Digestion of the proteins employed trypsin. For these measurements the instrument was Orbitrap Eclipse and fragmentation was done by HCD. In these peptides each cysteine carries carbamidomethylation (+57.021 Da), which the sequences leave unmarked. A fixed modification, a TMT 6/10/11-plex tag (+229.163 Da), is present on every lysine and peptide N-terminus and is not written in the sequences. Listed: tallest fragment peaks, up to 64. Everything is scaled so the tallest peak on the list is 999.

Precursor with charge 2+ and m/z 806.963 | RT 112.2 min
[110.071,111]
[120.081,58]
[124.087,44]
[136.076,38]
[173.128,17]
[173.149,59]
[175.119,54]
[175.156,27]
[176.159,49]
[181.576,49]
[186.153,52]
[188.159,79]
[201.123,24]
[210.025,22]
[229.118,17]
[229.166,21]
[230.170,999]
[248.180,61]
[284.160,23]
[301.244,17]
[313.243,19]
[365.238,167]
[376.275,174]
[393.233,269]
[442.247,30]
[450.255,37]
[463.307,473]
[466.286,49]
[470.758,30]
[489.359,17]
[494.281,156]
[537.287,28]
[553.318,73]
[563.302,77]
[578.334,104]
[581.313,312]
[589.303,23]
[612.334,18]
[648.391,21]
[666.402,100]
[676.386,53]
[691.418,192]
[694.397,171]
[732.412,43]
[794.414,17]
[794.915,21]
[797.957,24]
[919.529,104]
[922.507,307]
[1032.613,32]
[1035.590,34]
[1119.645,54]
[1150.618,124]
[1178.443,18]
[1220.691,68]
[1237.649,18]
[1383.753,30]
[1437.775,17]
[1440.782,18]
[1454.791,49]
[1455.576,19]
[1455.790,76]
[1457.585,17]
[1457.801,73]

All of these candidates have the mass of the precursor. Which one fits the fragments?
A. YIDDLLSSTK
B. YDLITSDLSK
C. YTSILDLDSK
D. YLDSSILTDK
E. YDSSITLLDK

Answer: C

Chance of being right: 99%
Fragment assignments: 136.076: immonium Y, 173.128: internal SI-CO, 201.123: internal SI, 229.118: internal LD, 230.170: intact tag, 365.238: a1, 376.275: y1, 393.233: b1, 463.307: y2, 466.286: a2, 494.281: b2, 553.318: a3, 563.302: b3-H2O, 578.334: y3, 581.313: b3, 666.402: a4, 676.386: b4-H2O, 691.418: y4, 694.397: b4, 797.957: parent-H2O(2+), 919.529: y6, 922.507: b6, 1032.613: y7, 1035.590: b7, 1119.645: y8, 1150.618: b8, 1220.691: y9, 1237.649: b9